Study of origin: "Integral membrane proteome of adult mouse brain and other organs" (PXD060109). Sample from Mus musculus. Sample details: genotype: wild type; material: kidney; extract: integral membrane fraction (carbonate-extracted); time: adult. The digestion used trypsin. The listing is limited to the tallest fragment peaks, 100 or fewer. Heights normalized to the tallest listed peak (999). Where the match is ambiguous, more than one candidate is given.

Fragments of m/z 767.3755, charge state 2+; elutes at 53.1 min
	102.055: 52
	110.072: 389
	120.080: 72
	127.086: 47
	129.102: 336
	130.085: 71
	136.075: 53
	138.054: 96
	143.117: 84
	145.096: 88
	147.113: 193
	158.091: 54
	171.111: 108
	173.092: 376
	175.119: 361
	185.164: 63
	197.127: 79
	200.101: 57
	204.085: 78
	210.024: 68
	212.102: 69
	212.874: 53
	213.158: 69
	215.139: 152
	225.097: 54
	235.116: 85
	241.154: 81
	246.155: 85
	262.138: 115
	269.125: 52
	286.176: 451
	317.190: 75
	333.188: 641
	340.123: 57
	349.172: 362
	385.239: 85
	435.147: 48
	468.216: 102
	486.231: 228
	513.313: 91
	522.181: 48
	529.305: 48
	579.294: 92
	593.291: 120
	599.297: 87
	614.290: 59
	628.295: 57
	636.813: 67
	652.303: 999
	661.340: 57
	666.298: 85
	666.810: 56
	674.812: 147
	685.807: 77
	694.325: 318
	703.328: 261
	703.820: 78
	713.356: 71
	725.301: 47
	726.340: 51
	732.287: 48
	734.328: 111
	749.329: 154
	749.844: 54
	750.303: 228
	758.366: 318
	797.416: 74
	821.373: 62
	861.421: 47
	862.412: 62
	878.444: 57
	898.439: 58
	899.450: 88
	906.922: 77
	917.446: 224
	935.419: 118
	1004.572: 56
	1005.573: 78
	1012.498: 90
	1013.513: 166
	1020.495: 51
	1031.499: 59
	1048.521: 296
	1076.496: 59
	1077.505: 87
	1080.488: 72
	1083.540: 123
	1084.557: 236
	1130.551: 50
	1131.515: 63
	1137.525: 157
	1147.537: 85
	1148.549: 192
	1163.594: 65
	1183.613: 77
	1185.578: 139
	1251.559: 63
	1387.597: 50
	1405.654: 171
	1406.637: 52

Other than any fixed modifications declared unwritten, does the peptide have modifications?
No.

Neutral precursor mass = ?
Mass (neutral) 1532.736 Da, computed as (m/z − 1.00728) × 2.

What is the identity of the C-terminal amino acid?
K (lysine).

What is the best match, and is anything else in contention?
KGPNGYGFNLHSDK
Chance of being right: 99%
Runners-up: none

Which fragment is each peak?
147.113 is y1 +K | 262.138 is y2 +D | 349.172 is y3 +S | 486.231 is y4 +H | 713.356 is y6 +NL | 917.446 is y8 +GF | 1137.525 is y10 +GY | 1251.559 is y11 +N | 674.812 is y12 2+ +P | 1405.654 is y13 +G | 703.328 is y13 2+ | 935.419 is b9 | 468.216 is b9 2+ | 1048.521 is b10 +L | 1185.578 is b11 +H | 593.291 is b11 2+ | 636.813 is b12 2+ +S | 694.325 is b13 2+ +D | 129.102 is y1-H2O | 130.085 is y1-NH3 | 899.450 is y8-H2O | 666.298 is y12-NH3 2+ | 599.297 is b6-H2O | 1031.499 is b10-NH3 | 628.295 is b12-NH3 2+ | 685.807 is b13-NH3 2+ | 758.366 is precursor-H2O 2+ | 269.125 is internal GPN | 340.123 is internal HSD | 110.072 is H immonium | 120.080 is F immonium | 136.075 is Y immonium

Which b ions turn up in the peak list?
b9, b10, b11, b12 and b13.

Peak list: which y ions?
y1, y2, y3, y4, y6, y8, y10, y11, y12 and y13.

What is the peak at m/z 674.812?
Assignment for m/z 674.812: y12 2+, i.e. the last 12 residues (PNGYGFNLHSDK), charge 2+.

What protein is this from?
Na(+)/H(+) exchange regulatory cofactor NHE-RF1 (Nherf1, P70441), residues 154 to 167.